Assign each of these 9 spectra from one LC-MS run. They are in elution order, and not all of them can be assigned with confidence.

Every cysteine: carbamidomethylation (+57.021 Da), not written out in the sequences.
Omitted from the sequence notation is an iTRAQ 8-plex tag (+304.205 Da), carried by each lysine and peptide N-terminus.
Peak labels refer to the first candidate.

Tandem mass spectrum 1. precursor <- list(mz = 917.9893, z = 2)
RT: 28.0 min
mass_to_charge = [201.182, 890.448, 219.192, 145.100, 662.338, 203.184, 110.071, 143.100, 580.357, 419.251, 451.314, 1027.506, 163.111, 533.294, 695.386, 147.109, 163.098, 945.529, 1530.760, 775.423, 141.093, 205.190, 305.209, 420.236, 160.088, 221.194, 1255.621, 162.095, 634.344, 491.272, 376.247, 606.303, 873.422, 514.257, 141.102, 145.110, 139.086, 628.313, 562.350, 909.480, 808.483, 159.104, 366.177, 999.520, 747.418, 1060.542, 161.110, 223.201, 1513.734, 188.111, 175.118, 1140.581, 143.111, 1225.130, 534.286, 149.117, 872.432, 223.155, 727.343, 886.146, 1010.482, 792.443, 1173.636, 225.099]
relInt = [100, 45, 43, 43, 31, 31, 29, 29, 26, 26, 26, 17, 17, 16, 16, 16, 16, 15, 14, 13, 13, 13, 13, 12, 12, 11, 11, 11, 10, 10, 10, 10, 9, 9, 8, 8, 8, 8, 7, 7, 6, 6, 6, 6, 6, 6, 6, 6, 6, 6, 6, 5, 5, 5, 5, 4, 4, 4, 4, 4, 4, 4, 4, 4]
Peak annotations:
110.071 Imm-H
305.209 tag ion
366.177 int. IDH
419.251 b1
451.314 y1
514.257 b6(2+)
533.294 b2
562.350 y2-H2O
580.357 y2
628.313 b8(2+)
634.344 a3
662.338 b3
695.386 y3
775.423 b4
808.483 y4
872.432 b5-H2O
873.422 b5-NH3
890.448 b5
909.480 precursor-NH3(2+)
945.529 y5
1010.482 b6-NH3
1027.506 b6
1060.542 y6
1140.581 b7
1173.636 y7
1255.621 b8
Shortlist:
* NNQ(deam)IDHIDEK | 80%
* NN(deam)QIDHIDEK | 10%
* N(deam)NQIDHIDEK | 5%
These differ only in where the modification sits.

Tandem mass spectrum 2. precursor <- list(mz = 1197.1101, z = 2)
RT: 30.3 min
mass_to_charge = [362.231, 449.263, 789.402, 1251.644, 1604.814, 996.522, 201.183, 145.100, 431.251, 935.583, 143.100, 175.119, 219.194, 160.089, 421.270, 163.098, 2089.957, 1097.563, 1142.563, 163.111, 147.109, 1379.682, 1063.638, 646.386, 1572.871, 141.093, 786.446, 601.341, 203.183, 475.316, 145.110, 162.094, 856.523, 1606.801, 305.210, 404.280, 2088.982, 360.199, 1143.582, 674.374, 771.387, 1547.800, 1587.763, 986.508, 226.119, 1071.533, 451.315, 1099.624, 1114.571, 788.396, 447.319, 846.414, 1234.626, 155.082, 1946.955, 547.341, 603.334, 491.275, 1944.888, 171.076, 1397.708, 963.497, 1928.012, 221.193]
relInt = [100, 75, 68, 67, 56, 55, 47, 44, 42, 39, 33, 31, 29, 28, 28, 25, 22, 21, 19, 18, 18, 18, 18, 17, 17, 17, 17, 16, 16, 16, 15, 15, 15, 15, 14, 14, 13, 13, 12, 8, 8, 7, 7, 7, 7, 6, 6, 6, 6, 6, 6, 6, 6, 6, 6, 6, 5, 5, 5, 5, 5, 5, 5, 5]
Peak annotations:
155.082 int. PG
171.076 int. P(ox)G
175.119 y1
226.119 int. PQ
305.210 tag ion
360.199 y3
362.231 b1
421.270 a2
431.251 b2-H2O
449.263 b2
601.341 y6
603.334 b4
674.374 b5
771.387 b6-H2O
789.402 b6
846.414 b7
996.522 y10
1071.533 b10
1097.563 y11
1114.571 a11
1142.563 b11
1234.626 y13-NH3
1251.644 y13
1379.682 y15
1397.708 b14
1547.800 y17
1587.763 y18-NH3
1604.814 y18
Shortlist:
* GSPGADGPAGAPGTP(ox)GPQGIAGQR | 65%

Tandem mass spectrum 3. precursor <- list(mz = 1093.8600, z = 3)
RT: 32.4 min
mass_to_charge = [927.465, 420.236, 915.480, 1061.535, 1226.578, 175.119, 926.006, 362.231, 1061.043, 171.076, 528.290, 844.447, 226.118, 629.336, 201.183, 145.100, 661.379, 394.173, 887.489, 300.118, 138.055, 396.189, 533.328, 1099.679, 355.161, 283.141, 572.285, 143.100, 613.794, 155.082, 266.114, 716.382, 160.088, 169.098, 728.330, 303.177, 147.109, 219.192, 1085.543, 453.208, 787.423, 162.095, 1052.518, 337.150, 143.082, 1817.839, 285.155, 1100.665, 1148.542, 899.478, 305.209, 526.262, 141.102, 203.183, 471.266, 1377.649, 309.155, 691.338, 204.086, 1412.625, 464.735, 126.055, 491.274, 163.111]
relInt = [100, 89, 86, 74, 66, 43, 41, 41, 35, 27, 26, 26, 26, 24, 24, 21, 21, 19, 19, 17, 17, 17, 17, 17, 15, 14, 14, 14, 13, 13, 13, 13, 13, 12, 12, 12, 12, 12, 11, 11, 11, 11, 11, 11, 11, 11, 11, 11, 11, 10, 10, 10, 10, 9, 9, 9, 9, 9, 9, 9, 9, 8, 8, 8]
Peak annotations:
175.119 y1
226.118 int. GPA
283.141 int. GPQ
300.118 int. GEP(ox)
303.177 y3
355.161 int. P(ox)P(ox)GA
362.231 b1
396.189 int. P(ox)GPQ
453.208 int. P(ox)GPQG
471.266 y5
528.290 y6
613.794 y13(2+)
629.336 y7
716.382 b5
787.423 b6
844.447 b7
887.489 a8
915.480 b8
927.465 y10
1085.543 b10
1226.578 y13
1412.625 y15
Shortlist:
* GP(ox)P(ox)GAAGAP(ox)GPQGFQGPAGEP(ox)GEP(ox)GQTGPAGAR | 35%

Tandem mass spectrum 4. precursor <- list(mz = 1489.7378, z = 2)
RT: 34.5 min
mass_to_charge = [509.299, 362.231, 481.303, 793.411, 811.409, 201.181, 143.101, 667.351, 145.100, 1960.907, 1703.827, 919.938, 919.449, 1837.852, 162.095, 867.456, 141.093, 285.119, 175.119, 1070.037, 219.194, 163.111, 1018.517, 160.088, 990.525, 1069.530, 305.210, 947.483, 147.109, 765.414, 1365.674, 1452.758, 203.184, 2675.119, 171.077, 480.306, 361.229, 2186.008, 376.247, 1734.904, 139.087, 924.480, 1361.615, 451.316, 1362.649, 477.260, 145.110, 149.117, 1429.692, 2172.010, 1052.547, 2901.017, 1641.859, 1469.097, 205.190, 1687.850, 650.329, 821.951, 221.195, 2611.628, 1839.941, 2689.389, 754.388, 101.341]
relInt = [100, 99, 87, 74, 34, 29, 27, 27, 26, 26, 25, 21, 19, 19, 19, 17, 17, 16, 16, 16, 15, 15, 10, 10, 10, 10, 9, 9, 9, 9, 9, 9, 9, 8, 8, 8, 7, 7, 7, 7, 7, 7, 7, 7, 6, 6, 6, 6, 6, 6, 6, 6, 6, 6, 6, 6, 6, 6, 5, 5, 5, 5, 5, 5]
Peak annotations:
171.077 int. P(ox)G
175.119 y1
285.119 int. P(ox)GN
305.210 tag ion
362.231 b1
481.303 a2
509.299 b2
650.329 y7-NH3
667.351 y7
754.388 y8
765.414 a5
793.411 b5
811.409 y9
924.480 y10
947.483 b7
990.525 a8
1018.517 b8
1052.547 y12
1365.674 y15
1429.692 b13
1703.827 y19
1960.907 y22
2186.008 y25
Shortlist:
* GFP(ox)GNPGAP(ox)GSPGP(ox)AGQQGAIGSP(ox)GPAGPR | 20%
* GFP(ox)GNPGAP(ox)GSP(ox)GPAGQQGAIGSP(ox)GPAGPR | 10%
These differ only in where the modification sits.

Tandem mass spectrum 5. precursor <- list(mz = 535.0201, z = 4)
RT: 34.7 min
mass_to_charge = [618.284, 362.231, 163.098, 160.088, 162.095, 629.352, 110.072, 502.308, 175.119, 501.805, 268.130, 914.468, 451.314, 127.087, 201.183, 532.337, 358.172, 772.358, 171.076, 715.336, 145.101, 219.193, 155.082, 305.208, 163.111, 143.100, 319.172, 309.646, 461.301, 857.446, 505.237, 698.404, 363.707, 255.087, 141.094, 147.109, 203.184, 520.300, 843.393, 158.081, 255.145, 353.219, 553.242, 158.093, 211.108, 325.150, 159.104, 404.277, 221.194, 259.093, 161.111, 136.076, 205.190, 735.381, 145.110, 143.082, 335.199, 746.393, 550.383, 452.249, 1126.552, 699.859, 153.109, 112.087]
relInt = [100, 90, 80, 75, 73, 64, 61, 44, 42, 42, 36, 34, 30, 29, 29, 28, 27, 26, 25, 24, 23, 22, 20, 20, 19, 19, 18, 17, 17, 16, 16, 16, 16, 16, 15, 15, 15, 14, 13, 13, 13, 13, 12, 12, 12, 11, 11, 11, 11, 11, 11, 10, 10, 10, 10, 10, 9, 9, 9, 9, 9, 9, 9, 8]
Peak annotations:
112.087 Imm-R-NH3
158.093 y1-NH3
160.088 y3(2+)
175.119 y1
268.130 int. PP(ox)G
309.646 y6(2+)
319.172 y3
325.150 int. GPP(ox)G
358.172 y7(2+)
362.231 b1
452.249 int. PP(ox)GLA
505.237 y5
553.242 int. PP(ox)GPMG
618.284 y6
629.352 b4
715.336 y7
772.358 y8
843.393 y9
857.446 b6
914.468 b7
1126.552 y12
Shortlist:
* GPP(ox)GPMGPP(ox)GLAGPP(ox)GESGR | 65%

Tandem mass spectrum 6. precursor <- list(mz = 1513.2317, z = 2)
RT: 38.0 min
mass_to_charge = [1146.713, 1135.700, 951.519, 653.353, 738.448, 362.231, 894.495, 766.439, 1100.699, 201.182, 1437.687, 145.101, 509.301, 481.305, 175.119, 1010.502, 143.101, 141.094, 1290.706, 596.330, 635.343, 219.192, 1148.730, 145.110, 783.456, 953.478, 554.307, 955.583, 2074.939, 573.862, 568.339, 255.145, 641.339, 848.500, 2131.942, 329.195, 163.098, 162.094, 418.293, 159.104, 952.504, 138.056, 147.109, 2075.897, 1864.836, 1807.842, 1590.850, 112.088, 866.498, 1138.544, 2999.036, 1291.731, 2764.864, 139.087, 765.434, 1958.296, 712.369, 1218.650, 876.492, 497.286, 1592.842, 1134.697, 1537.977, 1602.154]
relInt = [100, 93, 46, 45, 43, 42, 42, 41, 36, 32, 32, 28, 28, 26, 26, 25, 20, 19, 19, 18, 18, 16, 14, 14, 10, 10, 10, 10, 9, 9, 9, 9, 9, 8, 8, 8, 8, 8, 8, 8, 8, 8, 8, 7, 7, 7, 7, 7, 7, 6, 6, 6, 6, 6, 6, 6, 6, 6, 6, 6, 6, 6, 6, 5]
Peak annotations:
112.088 Imm-R-NH3
175.119 y1
255.145 y2-NH3
329.195 y3
362.231 b1
481.305 a2
497.286 y5
509.301 b2
554.307 y6
568.339 a3
596.330 b3
635.343 b4-H2O
641.339 y7
653.353 b4
712.369 y8
738.448 a5
766.439 b5
866.498 a6
876.492 b6-H2O
894.495 b6
951.519 b7
953.478 y11
1010.502 y12
1138.544 y13
1218.650 b10
1437.687 y16
1807.842 y20
1864.836 y21
2074.939 y23
2131.942 y24
Shortlist:
* GFSGLQGPP(ox)GP(ox)P(ox)GSP(ox)GEQGPSGASGPAGPR | 70%

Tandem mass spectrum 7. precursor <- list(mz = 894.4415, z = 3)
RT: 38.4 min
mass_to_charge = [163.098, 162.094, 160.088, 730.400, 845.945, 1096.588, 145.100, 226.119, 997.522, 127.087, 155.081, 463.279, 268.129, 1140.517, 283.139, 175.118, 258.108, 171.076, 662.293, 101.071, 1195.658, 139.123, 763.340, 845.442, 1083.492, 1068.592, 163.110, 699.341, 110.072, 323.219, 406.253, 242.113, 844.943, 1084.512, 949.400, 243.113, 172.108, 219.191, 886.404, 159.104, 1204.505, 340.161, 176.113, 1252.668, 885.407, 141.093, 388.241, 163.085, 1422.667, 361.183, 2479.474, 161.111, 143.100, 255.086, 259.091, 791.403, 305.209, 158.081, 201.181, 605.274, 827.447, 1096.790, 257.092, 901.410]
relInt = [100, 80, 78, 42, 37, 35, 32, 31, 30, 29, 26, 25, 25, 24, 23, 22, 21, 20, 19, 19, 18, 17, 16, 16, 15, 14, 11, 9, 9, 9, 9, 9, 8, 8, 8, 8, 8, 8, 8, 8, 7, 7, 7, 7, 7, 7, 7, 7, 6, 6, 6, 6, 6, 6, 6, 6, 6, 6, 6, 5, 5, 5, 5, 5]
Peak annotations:
101.071 Imm-Q
175.118 y1
268.129 int. GPP(ox)
283.139 int. GPQ
305.209 tag ion
340.161 int. GPQG
361.183 y3
406.253 b1
463.279 b2
605.274 y5
662.293 y6
699.341 y7-CH4SO
730.400 b5
763.340 y7
827.447 b6
885.407 y9-CH4SO
886.404 y9-CH4SO iso1
949.400 y9
997.522 b8
1068.592 a9
1096.588 b9
1140.517 y12-CH4SO
1195.658 b10
1204.505 y12
1252.668 b11
Shortlist:
* TGPP(ox)GPP(ox)GVVGPQGPTGETGPM(ox)GER | 50%
* TGPP(ox)GPP(ox)GVVGPQGPTGETGP(ox)MGER | 20%
These differ only in where the modification sits.

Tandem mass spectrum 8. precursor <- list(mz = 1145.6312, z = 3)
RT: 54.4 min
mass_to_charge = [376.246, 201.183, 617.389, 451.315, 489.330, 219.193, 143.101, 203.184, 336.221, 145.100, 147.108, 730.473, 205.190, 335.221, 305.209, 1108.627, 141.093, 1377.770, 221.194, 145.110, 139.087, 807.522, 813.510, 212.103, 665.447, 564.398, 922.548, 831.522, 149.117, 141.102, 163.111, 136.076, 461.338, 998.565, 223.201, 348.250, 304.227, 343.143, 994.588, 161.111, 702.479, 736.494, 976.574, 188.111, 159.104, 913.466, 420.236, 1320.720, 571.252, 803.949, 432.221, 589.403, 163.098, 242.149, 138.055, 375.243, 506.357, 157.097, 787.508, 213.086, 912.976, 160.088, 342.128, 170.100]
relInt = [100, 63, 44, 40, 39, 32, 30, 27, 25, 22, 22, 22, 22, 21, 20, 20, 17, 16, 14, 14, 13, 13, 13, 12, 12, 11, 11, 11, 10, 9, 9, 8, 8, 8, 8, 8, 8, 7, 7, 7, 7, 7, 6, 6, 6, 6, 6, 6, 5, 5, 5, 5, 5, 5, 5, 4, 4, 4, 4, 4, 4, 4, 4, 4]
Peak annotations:
136.076 Imm-Y
212.103 int. NP
213.086 int. PD
242.149 int. IQ
342.128 int. PDE
343.143 int. PNM
348.250 a1
376.246 b1
451.315 y1
461.338 a2
489.330 b2
564.398 y2
571.252 int. PNMID
589.403 a3
617.389 b3
665.447 y3
702.479 a4
730.473 b4
736.494 y4
807.522 y5
813.510 b5-H2O
831.522 b5
922.548 y6
976.574 b6-H2O
994.588 b6
1108.627 b7
1320.720 b9
1377.770 y10
Shortlist:
* AIQLTYNPDESSKPNMIDAATLK isolated at M+2 | 99%

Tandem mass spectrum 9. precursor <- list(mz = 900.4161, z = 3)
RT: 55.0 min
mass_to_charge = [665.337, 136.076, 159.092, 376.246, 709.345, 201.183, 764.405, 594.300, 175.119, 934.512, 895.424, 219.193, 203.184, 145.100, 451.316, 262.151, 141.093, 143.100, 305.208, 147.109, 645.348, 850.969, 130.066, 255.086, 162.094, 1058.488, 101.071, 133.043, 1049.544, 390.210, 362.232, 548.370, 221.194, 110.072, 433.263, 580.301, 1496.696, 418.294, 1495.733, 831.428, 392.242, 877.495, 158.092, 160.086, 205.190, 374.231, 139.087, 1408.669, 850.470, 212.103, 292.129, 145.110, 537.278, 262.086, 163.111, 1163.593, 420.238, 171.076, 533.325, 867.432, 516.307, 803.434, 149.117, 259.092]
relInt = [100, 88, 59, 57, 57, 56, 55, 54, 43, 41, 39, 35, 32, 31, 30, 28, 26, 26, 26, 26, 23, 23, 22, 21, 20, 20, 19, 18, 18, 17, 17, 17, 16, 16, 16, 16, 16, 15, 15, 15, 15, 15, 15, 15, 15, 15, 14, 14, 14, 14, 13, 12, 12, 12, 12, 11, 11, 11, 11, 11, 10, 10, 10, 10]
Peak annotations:
101.071 Imm-Q
133.043 Imm-C(cam)
136.076 Imm-Y
158.092 y1-NH3
159.092 Imm-W
175.119 y1
262.086 int. TC
262.151 y2
292.129 int. YQ
376.246 b1
390.210 y3
433.263 b2
516.307 b3-CH4SO
537.278 y4
580.301 b3
594.300 y5
645.348 b4-CH4SO
665.337 y6
709.345 b4
764.405 y7
831.428 b5-CH4SO
867.432 a5
877.495 y8
895.424 b5
934.512 y9
1049.544 y10
1058.488 b6
1163.593 y11
Shortlist:
* AGM(ox)EWYQTCSNN(deam)GLVAGFQSR isolated at M+2 | 90%

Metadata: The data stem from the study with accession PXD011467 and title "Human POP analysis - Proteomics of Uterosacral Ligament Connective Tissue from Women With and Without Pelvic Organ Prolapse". Species sampled: Homo sapiens. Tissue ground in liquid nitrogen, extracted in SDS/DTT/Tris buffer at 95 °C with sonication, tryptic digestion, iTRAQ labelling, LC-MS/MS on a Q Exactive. Recorded for this sample: material: uterosacral ligament connective tissue. Digest: trypsin. Tandem mass spectra were obtained on Q Exactive.